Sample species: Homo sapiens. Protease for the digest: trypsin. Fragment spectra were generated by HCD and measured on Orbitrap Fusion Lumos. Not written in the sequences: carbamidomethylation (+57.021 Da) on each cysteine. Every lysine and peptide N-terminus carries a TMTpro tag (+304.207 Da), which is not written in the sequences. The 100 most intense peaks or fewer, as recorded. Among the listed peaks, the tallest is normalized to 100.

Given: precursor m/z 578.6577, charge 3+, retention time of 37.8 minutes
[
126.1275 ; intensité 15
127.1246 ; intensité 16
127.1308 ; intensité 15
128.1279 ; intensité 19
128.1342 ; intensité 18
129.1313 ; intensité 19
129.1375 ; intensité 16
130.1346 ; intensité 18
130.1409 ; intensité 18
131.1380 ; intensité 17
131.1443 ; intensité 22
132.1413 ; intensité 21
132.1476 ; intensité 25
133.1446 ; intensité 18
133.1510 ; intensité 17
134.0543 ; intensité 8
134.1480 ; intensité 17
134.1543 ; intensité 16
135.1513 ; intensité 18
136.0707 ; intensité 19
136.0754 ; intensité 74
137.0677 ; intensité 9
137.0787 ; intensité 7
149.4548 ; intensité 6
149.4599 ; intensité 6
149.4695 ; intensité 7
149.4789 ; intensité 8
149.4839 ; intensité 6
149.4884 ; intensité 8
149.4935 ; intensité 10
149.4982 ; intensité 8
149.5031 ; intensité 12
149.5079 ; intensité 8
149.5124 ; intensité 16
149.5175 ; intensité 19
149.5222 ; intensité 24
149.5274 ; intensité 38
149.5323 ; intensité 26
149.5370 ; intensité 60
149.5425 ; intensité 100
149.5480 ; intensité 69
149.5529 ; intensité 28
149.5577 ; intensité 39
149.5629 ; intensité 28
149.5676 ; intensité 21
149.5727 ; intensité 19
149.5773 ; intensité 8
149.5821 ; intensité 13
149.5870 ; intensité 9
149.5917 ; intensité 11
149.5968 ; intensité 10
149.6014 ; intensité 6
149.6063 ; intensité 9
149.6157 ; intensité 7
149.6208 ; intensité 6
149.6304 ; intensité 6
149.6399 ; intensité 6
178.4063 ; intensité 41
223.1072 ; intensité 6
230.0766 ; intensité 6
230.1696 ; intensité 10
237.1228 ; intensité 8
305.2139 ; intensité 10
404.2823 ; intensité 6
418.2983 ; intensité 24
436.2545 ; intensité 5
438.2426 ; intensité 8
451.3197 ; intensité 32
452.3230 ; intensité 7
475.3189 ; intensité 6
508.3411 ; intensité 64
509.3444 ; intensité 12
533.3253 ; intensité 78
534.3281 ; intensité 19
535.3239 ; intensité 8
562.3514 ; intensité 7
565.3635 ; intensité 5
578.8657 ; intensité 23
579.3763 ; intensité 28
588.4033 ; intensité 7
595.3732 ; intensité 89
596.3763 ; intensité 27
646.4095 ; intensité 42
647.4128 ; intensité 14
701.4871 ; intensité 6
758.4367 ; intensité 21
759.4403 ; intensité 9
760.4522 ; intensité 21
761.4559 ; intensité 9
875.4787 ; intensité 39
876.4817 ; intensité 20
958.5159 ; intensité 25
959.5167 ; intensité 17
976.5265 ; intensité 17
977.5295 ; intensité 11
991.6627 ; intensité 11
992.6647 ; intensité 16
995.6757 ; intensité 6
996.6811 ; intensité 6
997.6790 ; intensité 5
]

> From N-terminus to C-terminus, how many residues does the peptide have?
The peptide has 10 residues.

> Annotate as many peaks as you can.
mz,ion
451.3197,y1 +K
508.3411,y2 +G
595.3732,y3 +S
758.4367,y4 +Y
418.2983,b1 +L
533.3253,b2 +D
646.4095,b3 +L
760.4522,b4 +N
875.4787,b5 +D
976.5265,b6 +T
958.5159,b6-H2O
136.0754,imm Y
305.2139,tag ion
126.1275,reporter ion
127.1246,reporter ion
127.1308,reporter ion
128.1279,reporter ion
128.1342,reporter ion
129.1313,reporter ion
129.1375,reporter ion
130.1346,reporter ion
130.1409,reporter ion
131.1380,reporter ion
131.1443,reporter ion
132.1413,reporter ion
132.1476,reporter ion
133.1446,reporter ion
133.1510,reporter ion
134.1480,reporter ion
134.1543,reporter ion
135.1513,reporter ion
137.0787,imm Y iso1
452.3230,y1 iso1
509.3444,y2 iso1
534.3281,b2 iso1
596.3763,y3 iso1
647.4128,b3 iso1
759.4403,y4 iso1
761.4559,b4 iso1
876.4817,b5 iso1
959.5167,b6-H2O iso1
977.5295,b6 iso1

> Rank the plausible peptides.
LDLNDTYSGK [99%]

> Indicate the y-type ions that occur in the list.
y1, y2, y3 and y4.

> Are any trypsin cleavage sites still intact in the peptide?
Missed sites: 0.

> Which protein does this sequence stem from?
Amphiregulin (AREG, P15514), residues 27 to 36.

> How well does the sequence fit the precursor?
The calculated value is m/z 578.6570, and the resulting error is +1.2 ppm.